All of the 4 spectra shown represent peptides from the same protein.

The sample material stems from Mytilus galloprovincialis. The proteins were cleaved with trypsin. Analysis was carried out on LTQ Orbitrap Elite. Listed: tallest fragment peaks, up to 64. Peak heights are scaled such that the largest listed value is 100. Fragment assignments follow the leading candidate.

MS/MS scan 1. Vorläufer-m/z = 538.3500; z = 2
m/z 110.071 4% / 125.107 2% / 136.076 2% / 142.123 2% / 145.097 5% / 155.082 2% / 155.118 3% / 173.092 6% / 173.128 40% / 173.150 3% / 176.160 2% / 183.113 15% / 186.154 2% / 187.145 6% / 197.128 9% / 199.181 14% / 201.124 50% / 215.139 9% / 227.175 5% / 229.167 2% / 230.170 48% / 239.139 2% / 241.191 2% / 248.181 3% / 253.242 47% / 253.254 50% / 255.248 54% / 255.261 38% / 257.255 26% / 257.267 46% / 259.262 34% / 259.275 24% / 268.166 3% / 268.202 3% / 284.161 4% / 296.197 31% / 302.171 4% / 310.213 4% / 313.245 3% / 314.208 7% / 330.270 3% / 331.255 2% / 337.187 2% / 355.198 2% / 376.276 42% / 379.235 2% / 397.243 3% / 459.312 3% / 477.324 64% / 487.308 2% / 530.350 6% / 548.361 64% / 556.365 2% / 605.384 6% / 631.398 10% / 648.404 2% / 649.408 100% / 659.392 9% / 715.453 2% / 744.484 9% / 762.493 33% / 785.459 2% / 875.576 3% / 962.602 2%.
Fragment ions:
* 376.276 = y1+ +K[TMT6plex]
* 477.324 = y2+ +T
* 548.361 = y3+ +A
* 649.408 = y4+ +T
* 762.493 = y5+ +L
* 875.576 = y6+ +I
* 962.602 = y7+ +S
* 201.124 = b2+ +LS
* 314.208 = b3+ +I
* 459.312 = y2-H2O+
* 530.350 = y3-H2O+
* 631.398 = y4-H2O+
* 744.484 = y5-H2O+
* 183.113 = b2-H2O+
* 296.197 = b3-H2O+
* 173.128 = a2+
* 145.097 = internal-TA-CO
* 155.082 = internal-TA-H2O
* 173.092 = internal-TA
* 187.145 = internal-LT-CO
* 197.128 = internal-LT-H2O
* 199.181 = internal-IL-CO
* 215.139 = internal-LT
* 227.175 = internal-IL
* 230.170 = intact tag
Interpretation: LSILTATK[TMT6plex] (99%)

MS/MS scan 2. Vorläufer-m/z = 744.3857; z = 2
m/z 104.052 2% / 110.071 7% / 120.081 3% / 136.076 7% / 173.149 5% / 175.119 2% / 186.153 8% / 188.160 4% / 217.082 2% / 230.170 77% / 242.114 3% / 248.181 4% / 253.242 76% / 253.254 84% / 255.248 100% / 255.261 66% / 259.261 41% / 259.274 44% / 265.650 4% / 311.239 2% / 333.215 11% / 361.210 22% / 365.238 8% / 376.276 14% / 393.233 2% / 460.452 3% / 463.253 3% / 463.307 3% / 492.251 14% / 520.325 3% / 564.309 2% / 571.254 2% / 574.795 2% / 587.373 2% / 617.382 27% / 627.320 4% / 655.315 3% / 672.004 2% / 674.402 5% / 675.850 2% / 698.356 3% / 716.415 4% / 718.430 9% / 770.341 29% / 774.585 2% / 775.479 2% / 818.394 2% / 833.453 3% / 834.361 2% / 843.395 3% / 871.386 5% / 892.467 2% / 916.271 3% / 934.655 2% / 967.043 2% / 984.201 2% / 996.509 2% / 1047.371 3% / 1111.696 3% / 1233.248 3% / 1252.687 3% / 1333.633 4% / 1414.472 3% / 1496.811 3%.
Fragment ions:
* 376.276 = y1+ +K[TMT6plex]
* 463.307 = y2+ +S
* 520.325 = y3+ +G
* 617.382 = y4+ +P
* 718.430 = y5+ +T
* 833.453 = y6+ +D
* 361.210 = b1+ +[TMT6plex]-M
* 492.251 = b2+ +M
* 655.315 = b3+ +Y
* 770.341 = b4+ +D
* 871.386 = b5+ +T
* 333.215 = a1+
* 627.320 = a3+
* 843.395 = a5+
* 242.114 = internal-PGS
* 104.052 = imm M
* 136.076 = imm Y
* 230.170 = intact tag
Interpretation: [TMT6plex]-MMYDTPGSK[TMT6plex] (99%)

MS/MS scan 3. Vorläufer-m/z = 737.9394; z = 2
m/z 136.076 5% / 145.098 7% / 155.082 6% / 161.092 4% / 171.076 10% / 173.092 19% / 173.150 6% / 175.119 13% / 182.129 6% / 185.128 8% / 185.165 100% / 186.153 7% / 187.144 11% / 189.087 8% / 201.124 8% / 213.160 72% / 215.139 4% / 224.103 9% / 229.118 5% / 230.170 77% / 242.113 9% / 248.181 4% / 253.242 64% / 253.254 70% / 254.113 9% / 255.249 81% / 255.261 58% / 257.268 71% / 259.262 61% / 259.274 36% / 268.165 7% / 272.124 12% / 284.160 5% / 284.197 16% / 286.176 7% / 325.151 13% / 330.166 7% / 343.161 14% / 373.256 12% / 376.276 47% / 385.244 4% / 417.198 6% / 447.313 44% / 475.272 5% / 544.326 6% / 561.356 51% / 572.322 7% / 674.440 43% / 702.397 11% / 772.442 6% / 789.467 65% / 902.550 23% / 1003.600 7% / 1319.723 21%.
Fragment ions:
* 376.276 = y1+ +K[TMT6plex]
* 447.313 = y2+ +A
* 561.356 = y3+ +N
* 674.440 = y4+ +L
* 789.467 = y5+ +D
* 902.550 = y6+ +I
* 1003.600 = y7+ +T
* 213.160 = b2+ +VI
* 284.197 = b3+ +A
* 385.244 = b4+ +T
* 544.326 = y3-NH3+
* 772.442 = y5-NH3+
* 185.165 = a2+
* 268.165 = internal-IAT-H2O
* 286.176 = internal-IAT
* 330.166 = internal-TID
* 343.161 = internal-DLN
* 417.198 = internal-STID
* 230.170 = intact tag
Interpretation: VIATSTIDLNAK[TMT6plex] (99%)

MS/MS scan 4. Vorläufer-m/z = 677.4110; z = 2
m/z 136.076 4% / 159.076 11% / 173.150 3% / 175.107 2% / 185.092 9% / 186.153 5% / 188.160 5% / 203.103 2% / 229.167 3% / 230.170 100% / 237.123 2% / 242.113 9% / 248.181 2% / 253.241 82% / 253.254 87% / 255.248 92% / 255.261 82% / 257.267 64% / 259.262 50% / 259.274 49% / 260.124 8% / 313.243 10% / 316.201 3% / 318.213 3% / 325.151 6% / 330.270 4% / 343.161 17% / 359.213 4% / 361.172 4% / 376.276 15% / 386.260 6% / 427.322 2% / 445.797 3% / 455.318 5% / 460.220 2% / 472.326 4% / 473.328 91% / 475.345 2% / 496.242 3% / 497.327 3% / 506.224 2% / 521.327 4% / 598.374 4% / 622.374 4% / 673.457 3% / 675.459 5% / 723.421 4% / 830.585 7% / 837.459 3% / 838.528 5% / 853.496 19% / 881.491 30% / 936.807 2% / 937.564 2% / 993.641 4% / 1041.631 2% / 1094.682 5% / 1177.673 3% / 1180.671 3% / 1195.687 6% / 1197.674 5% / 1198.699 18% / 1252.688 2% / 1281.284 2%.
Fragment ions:
* 376.276 = y1+ +K[TMT6plex]
* 473.328 = y2+ +P
* 830.585 = y3+ +K[TMT6plex]
* 993.641 = y4+ +Y
* 497.327 = y4++
* 598.374 = y6++ +TT
* 159.076 = b2+ +SA
* 260.124 = b3+ +T
* 361.172 = b4+ +T
* 881.491 = b6+ +YK[TMT6plex]
* 455.318 = y2-H2O+
* 242.113 = b3-H2O+
* 343.161 = b4-H2O+
* 506.224 = b5-H2O+
* 853.496 = a6+
* 622.374 = internal-TYK[TMT6plex]
* 723.421 = internal-TTYK[TMT6plex]
* 136.076 = imm Y
* 230.170 = intact tag
Interpretation: SATTYK[TMT6plex]PK[TMT6plex] (99%)

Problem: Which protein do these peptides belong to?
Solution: Vitellogenin domain-containing protein (MGAL_10B068583, A0A8B6DJL7).